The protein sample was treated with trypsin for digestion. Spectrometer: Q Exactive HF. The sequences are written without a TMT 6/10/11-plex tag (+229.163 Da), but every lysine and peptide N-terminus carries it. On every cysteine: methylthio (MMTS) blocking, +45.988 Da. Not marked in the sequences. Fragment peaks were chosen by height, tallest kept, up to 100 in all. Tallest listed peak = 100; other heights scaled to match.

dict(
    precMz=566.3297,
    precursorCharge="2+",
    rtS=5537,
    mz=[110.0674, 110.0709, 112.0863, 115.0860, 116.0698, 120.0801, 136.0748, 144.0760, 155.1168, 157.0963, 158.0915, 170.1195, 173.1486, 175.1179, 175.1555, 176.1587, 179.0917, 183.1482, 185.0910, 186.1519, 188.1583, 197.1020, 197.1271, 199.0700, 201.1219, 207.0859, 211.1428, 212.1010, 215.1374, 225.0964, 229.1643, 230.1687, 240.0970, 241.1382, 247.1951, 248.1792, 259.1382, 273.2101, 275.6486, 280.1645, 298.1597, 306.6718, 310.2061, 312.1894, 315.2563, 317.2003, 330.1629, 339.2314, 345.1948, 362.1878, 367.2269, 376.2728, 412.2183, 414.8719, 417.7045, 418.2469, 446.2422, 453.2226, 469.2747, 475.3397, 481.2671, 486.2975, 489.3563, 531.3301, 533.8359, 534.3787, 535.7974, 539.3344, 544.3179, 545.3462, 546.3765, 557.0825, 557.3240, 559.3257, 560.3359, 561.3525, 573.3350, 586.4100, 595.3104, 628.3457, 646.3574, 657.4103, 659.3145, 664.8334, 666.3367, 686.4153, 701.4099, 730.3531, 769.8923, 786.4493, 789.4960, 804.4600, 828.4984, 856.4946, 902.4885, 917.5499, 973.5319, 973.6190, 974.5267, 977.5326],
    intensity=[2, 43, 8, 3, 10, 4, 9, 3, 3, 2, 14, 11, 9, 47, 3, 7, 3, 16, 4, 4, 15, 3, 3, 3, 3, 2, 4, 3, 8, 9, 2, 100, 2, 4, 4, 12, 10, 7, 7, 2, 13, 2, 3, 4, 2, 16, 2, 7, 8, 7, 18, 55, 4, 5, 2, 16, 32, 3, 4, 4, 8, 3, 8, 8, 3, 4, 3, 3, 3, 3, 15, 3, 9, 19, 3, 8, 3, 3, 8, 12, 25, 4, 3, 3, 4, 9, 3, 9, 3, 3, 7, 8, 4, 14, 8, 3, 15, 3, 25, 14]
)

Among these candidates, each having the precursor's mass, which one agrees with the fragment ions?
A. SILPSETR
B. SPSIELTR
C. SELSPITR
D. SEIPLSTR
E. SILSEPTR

C (SELSPITR). b and y ions with a match: 3 for A, 3 for B, 9 for C, 7 for D and 3 for E.

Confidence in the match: very strong
Fragment matches: 112.0863 -> imm(R-NH3), 158.0915 -> y1-NH3, 175.1179 -> y1, 230.1687 -> tag ion, 259.1382 -> y2-NH3, 312.1894 -> int. PIT, 317.2003 -> b1, 330.1629 -> int. ELS, 418.2469 -> a2, 446.2422 -> b2, 469.2747 -> y4-NH3, 486.2975 -> y4, 531.3301 -> a3, 557.3240 -> p-H2O++, 559.3257 -> b3, 573.3350 -> y5, 628.3457 -> b4-H2O, 646.3574 -> b4, 686.4153 -> y6, 828.4984 -> a6, 856.4946 -> b6